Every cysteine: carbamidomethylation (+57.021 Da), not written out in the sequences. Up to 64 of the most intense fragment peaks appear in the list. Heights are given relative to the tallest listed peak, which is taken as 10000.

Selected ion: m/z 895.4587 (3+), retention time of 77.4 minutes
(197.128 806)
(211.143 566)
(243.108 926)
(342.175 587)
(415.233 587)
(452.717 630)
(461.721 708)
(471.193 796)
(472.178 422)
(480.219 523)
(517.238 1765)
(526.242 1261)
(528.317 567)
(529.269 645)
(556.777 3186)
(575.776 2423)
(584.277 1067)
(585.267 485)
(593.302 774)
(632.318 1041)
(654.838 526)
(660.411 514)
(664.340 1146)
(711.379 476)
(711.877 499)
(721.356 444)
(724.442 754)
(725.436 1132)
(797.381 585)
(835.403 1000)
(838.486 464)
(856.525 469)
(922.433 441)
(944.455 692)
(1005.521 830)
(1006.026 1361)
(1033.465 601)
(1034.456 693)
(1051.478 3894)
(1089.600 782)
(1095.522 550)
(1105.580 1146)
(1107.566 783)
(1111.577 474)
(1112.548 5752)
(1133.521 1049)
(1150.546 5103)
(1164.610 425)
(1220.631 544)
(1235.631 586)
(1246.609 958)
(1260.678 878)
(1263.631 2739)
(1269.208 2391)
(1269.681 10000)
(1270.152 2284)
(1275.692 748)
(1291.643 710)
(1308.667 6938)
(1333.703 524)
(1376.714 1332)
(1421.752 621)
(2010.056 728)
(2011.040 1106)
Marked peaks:
243.108: y_2
471.193: y_5
584.277: y_6
342.175: y_7(2+)
797.381: y_8
944.455: y_9
1112.548: y_11
556.777: y_11(2+)
1308.667: y_13
654.838: y_13(2+)
1421.752: y_14
711.379: y_14(2+)
480.219: b_4
593.302: b_5
664.340: b_6
721.356: b_7
835.403: b_8
922.433: b_9
461.721: b_9(2+)
1051.478: b_10
526.242: b_10(2+)
1150.546: b_11
575.776: b_11(2+)
1263.631: b_12
632.318: b_12(2+)
1376.714: b_13
1164.610: b_22(2+)
1095.522: y_11-NH3
1291.643: y_13-NH3
452.717: b_9-H2O(2+)
1033.465: b_10-H2O
1034.456: b_10-NH3
517.238: b_10-H2O(2+)
1133.521: b_11-NH3
1246.609: b_12-NH3
1235.631: a_12
197.128: PV internal
211.143: LP internal
415.233: VPAF internal
711.877: y_14(2+) M+1
Suggested sequence: (+43.01)-HIADLAGNSEVILPVPAFNVINGGSH
Certainty: 99%
Other possibilities: nothing close
Modifications: carbamylation on the N-terminus | Precursor mass error: -6.5 ppm | Bond coverage: 18 of 25 | Protein match: Alpha-enolase (ENO1, P06733) | Taxon: Homo sapiens | Precursor neutral mass: 2683.354 Da | Stretches of unproven order: H1-D4, P14-V15, P16-A17, S25-H26

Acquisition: Sample organism: Homo sapiens. Sample conditions: strain: BT-474; material: cultured breast cancer cells; extract: full proteome, hydrophilic strong anion exchange fractionation; fraction: 11. Fragmentation method: HCD.